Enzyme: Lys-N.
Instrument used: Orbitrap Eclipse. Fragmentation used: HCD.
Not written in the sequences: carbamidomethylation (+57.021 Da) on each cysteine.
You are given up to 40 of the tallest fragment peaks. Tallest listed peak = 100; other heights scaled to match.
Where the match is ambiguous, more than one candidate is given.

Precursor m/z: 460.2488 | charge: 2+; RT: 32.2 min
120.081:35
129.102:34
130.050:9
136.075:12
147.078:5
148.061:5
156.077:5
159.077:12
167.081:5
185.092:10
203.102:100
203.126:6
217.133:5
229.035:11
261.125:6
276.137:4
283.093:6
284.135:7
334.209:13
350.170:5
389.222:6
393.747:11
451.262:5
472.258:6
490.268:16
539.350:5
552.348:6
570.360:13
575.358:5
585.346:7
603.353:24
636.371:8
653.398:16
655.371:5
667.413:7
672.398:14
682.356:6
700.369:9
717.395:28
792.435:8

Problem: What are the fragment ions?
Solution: 203.102: y2 +PS | 276.137: b2 +KM[Oxidation] | 389.222: b3 +L | 490.268: b4 +T | 603.353: b5 +I | 717.395: b6 +N | 185.092: y2-H2O | 472.258: b4-H2O | 585.346: b5-H2O | 653.398: b6-CH4SO | 700.369: b6-NH3 | 575.358: a5 | 261.125: int(M[Oxidation]L)

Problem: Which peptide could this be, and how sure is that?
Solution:
* KM[Oxidation]LTINPS, probability 99%

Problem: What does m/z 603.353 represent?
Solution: Assignment for m/z 603.353: b5, i.e. the first 5 residues (KMLTI), charge 1+.